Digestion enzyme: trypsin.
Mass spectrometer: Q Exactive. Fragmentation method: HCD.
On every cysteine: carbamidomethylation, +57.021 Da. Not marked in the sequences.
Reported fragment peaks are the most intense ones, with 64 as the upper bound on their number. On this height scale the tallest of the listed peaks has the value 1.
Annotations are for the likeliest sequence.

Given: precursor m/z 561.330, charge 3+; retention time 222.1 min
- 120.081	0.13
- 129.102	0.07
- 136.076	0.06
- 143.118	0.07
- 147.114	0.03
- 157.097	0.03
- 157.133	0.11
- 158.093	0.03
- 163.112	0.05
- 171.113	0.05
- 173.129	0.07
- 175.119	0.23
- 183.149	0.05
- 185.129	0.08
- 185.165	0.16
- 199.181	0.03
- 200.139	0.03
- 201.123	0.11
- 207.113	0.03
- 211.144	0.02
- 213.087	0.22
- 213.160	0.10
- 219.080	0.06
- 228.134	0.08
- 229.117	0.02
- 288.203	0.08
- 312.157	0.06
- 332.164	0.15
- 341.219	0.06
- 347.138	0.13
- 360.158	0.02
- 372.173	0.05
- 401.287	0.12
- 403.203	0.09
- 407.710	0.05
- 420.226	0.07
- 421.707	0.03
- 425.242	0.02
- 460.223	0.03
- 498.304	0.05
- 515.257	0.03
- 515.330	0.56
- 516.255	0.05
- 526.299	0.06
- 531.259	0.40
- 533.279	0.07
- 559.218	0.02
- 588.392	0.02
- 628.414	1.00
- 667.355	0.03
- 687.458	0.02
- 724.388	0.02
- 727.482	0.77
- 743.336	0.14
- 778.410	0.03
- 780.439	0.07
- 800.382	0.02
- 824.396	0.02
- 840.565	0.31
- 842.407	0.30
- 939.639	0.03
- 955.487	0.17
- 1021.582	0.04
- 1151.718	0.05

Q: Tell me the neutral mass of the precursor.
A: M = (m/z − 1.00728) × 3 = 1680.968 Da.

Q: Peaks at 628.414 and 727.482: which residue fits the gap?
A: The two peaks differ by 99.068; this matches valine (V), residue mass 99.068.

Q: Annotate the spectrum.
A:
y1 +R: 175.119
y2 +L: 288.203
y3 +L: 401.287
y4 +N: 515.330
y5 +I: 628.414
y6 +V: 727.482
y7 +L: 840.565
y8 +V: 939.639
y10 +PD: 1151.718
b2 +AL: 185.129
b3 +M(+15.99): 332.164
b4 +A: 403.203
b5 +Q: 531.259
b7 +PD: 743.336
b8 +V: 842.407
b9 +L: 955.487
y1-NH3: 158.093
y4-NH3: 498.304
b8-CH4SO: 778.410
b8-H2O: 824.396
a2: 157.133
int. VL-CO: 185.165
int. IN-CO: 200.139
int. PD: 213.087
int. VL: 213.160
int. M(+15.99)A: 219.080
int. IN: 228.134
int. PDV: 312.157
int. INL: 341.219
int. M(+15.99)AQ: 347.138
int. PDVL: 425.242
int. LM(+15.99)AQ: 460.223

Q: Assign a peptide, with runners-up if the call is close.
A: ALM(+15.99)AQPDVLVINLLR 0.99

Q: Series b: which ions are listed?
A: b2, b3, b4, b5, b7, b8 and b9.

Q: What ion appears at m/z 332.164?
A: m/z: 332.164 | Ion: b3 | Description: the first 3 residues (ALM), charge 1+